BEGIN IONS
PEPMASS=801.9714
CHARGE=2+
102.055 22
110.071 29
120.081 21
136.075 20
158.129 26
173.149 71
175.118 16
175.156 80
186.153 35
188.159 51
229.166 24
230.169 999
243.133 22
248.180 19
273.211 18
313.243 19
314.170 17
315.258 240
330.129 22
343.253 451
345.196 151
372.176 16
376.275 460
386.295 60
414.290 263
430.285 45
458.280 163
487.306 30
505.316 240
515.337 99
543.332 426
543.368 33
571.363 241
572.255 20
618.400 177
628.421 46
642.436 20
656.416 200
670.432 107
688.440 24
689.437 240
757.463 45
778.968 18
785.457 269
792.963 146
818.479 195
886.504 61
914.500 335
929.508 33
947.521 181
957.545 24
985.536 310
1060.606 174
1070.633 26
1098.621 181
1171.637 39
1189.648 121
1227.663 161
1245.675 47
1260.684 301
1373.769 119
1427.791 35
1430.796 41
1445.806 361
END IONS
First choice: [+229.1629]-LAEVVDELEK[+229.1629], 98%
Mods: a TMT 6/10/11-plex tag on the N-terminus and a TMT 6/10/11-plex tag on K10 | Elemental formula: C66[13C]8H125N13[15N]2O23 | Calculated monoisotopic mass: 1601.9282 Da | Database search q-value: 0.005 | Measured neutral mass: 1601.928 Da
Identified fragments: 102.055: E immonium; 230.169: intact tag; 243.133: internal-EL; 314.170: internal-VVD; 315.258: a1+; 343.253: b1+; 372.176: internal-ELE; 376.275: y1+; 386.295: a2+; 414.290: b2+; 487.306: y2-H2O+; 505.316: y2+; 515.337: a3+; 543.332: b3+; 618.400: y3+; 792.963: precursor-H2O++; 957.545: a7+; 985.536: b7+; 1060.606: y7+; 1070.633: a8+; 1098.621: b8+; 1171.637: y8-H2O+; 1189.648: y8+; 1227.663: b9+; 1260.684: y9+

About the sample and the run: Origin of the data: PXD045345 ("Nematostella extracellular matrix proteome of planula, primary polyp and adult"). The sample was taken from Nematostella vectensis. Conditions of this sample: material: decellularized mesoglea (extracellular matrix). Proteins were proteolysed with trypsin. Instrument | Q Exactive.